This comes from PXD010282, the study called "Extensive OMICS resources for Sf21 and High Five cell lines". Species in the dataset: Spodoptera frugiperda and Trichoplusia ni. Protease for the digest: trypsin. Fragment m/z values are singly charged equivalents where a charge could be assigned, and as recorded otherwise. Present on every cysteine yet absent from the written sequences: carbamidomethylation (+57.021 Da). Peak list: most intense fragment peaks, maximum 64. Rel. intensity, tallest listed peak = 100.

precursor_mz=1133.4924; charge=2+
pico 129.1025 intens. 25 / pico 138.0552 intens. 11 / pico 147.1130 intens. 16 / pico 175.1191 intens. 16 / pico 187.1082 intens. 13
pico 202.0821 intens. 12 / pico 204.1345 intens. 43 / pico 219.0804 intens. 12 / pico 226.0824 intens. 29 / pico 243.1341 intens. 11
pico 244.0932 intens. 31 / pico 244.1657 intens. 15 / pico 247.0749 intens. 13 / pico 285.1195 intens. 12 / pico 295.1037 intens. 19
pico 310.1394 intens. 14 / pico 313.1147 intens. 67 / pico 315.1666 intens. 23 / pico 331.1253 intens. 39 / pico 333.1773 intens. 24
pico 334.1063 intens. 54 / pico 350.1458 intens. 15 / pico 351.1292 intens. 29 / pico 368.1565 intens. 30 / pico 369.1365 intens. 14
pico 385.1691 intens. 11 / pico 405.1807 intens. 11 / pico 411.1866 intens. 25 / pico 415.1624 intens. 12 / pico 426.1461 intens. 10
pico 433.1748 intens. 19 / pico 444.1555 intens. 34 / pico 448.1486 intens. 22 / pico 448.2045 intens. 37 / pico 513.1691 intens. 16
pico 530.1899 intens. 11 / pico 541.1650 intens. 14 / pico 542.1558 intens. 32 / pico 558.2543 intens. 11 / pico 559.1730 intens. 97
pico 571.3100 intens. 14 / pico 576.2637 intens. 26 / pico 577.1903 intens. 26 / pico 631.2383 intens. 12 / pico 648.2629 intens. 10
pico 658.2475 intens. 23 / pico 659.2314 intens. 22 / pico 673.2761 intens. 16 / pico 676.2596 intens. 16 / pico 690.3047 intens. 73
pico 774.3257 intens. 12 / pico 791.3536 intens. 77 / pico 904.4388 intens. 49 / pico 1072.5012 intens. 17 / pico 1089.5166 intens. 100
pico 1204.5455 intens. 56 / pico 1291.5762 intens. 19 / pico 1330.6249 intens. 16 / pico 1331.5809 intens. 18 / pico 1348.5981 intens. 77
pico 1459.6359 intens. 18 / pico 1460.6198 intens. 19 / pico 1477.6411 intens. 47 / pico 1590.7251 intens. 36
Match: ENSMDVIEGSN(deam)GQLTNQDEGK (99%)
PTMs: deamidation on N11
Elemental formula: C89H144N26O41S
Calculated monoisotopic mass: 2264.9703 Da
Explained intensity: 74%
Interpreted peaks:
147.11 → y1
204.13 → y2
333.18 → y3
448.20 → y4
576.26 → y5
690.30 → y6
791.35 → y7
904.44 → y8
1089.52 → y10
1204.55 → y11
1291.58 → y12
1348.60 → y13
1477.64 → y14
1590.73 → y15
244.09 → b2
331.13 → b3
577.19 → b5
676.26 → b6
129.10 → y1-H2O
187.11 → y2-NH3
315.17 → y3-H2O
558.25 → y5-H2O
673.28 → y6-NH3
774.33 → y7-NH3
1072.50 → y10-NH3
1331.58 → y13-NH3
1459.64 → y14-H2O
1460.62 → y14-NH3
226.08 → b2-H2O
313.11 → b3-H2O
444.16 → b4-H2O
658.25 → b6-H2O
659.23 → b6-NH3
648.26 → a6
202.08 → int(NS)
219.08 → int(SM)
243.13 → int(IE)
247.07 → int(MD)
334.11 → int(SMD)
433.17 → int(SMDV)
448.15 → int(NSMD)